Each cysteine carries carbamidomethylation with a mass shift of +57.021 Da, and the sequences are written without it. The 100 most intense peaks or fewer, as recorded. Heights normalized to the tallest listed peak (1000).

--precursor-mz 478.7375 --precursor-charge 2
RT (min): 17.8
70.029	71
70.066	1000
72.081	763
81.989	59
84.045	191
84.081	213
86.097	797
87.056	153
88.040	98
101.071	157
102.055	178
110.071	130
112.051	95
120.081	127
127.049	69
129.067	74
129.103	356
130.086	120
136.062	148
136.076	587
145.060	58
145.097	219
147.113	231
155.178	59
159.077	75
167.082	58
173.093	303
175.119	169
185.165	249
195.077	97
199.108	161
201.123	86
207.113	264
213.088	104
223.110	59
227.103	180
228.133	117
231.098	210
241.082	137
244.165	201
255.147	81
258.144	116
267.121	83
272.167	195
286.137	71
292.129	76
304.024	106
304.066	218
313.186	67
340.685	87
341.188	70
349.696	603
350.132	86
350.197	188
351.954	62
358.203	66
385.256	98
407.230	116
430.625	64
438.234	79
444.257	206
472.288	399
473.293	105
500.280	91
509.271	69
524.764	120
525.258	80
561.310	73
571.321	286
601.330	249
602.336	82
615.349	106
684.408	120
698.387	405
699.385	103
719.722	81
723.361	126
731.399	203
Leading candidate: EEPESLPR (high)
Precursor error: -0.7 ppm | Backbone bonds with an ion: 5 of 7 | Source protein: Uncharacterized protein (TGME49_244690, S8GPU2) | Location: 325-332 | Protein's organism: Toxoplasma gondii | Residues the ladder does not order: L6-P7
Identified fragments: [(175.119, "y1"), (385.256, "y3"), (472.288, "y4"), (601.330, "y5"), (698.387, "y6"), (349.696, "y6++"), (255.147, "y2-NH3"), (228.133, "y4-NH3++"), (241.082, "b2-H2O"), (102.055, "a1"), (231.098, "a2"), (70.066, "imm. P"), (84.045, "imm. E-H2O"), (86.097, "imm. L/I"), (350.197, "y6++ isotope"), (473.293, "y4 isotope"), (602.336, "y5 isotope"), (699.385, "y6 isotope")]

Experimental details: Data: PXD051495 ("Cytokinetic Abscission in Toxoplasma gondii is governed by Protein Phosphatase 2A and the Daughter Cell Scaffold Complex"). Sample species: Toxoplasma gondii. Parasite lysates immunoprecipitated with anti-Ty or anti-myc on protein A beads; iST kit (IP) or urea/trypsin in-solution digestion (input); nanoLC C18 90 min gradient, Q Exactive HF, data-dependent HCD. The peptides result from digestion with trypsin. MS instrument: Q Exactive HF.